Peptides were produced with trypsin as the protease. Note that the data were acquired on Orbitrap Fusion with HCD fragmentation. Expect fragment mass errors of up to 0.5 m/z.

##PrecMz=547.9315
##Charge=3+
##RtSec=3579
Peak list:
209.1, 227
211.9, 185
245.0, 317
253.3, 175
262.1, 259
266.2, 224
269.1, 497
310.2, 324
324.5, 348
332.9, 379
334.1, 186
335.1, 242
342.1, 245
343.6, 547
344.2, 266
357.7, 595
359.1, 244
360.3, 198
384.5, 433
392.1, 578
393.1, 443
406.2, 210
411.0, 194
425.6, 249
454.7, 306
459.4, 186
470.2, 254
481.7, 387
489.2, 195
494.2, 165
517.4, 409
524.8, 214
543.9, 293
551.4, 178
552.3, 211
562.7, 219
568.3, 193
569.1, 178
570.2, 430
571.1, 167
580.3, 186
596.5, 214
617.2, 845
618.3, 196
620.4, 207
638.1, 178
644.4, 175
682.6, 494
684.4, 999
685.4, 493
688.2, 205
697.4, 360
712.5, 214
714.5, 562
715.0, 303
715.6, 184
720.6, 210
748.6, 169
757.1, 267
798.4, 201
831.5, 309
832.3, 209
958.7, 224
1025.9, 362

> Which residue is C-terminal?
Residue: leucine or isoleucine (L/I).

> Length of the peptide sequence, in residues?
14 residues in total.

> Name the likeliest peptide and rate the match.
FGFHQPPFNSVDHL (99%)

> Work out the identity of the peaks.
y6 (684.4), b5 (617.2), b6^2 (357.7), b6 (714.5), y2 (269.1), y6 13C (685.4), y3 (384.5), y5 (570.2), y7 (831.5), b8 (958.7), y5-18 (552.3), b7^2 (406.2), b5 13C (618.3), b4 (489.2), b3-18 (334.1), b10^2 (580.3), y5 13C (571.1)

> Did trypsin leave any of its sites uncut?
No, none.

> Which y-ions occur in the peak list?
y2, y3, y5, y6 and y7.

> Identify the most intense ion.
m/z 684.4, ion y6, the last 6 residues (NSVDHL), charge 1+.